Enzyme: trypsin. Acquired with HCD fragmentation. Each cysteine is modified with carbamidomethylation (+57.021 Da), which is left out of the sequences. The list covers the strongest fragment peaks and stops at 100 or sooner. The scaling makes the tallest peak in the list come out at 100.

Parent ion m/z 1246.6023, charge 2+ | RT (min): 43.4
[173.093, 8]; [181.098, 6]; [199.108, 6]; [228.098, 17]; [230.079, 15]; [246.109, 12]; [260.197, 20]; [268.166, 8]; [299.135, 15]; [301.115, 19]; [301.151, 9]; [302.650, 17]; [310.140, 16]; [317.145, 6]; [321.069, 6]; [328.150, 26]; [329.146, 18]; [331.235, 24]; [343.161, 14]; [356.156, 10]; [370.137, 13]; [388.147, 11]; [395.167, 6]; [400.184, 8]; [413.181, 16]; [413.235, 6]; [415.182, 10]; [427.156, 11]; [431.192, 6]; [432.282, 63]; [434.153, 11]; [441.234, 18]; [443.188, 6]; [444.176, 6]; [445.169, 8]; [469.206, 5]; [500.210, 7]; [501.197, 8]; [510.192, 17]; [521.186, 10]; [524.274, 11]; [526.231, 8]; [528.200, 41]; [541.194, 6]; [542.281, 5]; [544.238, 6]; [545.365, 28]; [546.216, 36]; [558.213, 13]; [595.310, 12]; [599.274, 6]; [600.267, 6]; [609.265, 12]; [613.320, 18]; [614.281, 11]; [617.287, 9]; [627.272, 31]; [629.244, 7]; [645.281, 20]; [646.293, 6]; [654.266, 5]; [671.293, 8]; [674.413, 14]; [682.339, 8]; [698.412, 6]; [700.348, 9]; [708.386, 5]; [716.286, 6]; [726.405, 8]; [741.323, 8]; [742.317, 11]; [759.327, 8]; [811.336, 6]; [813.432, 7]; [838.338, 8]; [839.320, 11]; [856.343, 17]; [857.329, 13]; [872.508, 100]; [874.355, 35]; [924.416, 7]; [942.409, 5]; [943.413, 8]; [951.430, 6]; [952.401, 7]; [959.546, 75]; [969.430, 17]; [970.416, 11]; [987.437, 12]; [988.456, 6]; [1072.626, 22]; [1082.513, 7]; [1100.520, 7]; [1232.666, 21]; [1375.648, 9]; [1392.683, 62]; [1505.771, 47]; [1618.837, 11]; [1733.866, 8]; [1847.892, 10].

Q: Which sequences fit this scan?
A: TGSAGGDVNDIICCLSPTEITALK
Certainty: secure
Other contenders: -

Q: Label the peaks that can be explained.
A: 872.508 (y8), 959.546 (y9), 432.282 (y4), 1392.683 (y12), 1505.771 (y13), 528.200 (b7-H2O), 546.216 (b7), 874.355 (b10), 627.272 (b8-H2O), 545.365 (y5), 328.150 (int(PTE)), 331.235 (y3), 1072.626 (y10), 1232.666 (y11), 645.281 (b8), 260.197 (y2), 301.115 (int(AGGD)), 329.146 (int(DVN)), 441.234 (int(PTEI)), 613.320 (int(PTEITA)), 228.098 (b3-H2O), 856.343 (b10-H2O), 969.430 (b11-H2O), 413.181 (b6-H2O), 310.140 (int(PTE-H2O)), 299.135 (b4-H2O), 230.079 (int(ND)), 343.161 (int(NDI)), 674.413 (y6), 857.329 (b10-NH3), 987.437 (b11), 246.109 (b3), 434.153 (int(ICC)), 970.416 (b11-NH3), 356.156 (b5-H2O), 521.186 (int(CCLS)), 415.182 (int(SPTE)), 1375.648 (y12-NH3), 617.287 (a8), 1733.866 (y15), 759.327 (b9), 173.093 (int(TA)), 741.323 (b9-H2O), 1100.520 (b12), 1082.513 (b12-H2O), 317.145 (b4), 444.176 (int(DVND)), 199.108 (int(PT)), 321.069 (int(CC)), 431.192 (b6), 181.098 (int(PT-H2O)), 542.281 (int(PTEIT))

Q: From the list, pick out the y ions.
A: y2, y3, y4, y5, y6, y8, y9, y10, y11, y12, y13 and y15.

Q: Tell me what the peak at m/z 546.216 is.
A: m/z 546.216: b7, the first 7 residues (TGSAGGD), charge 1+.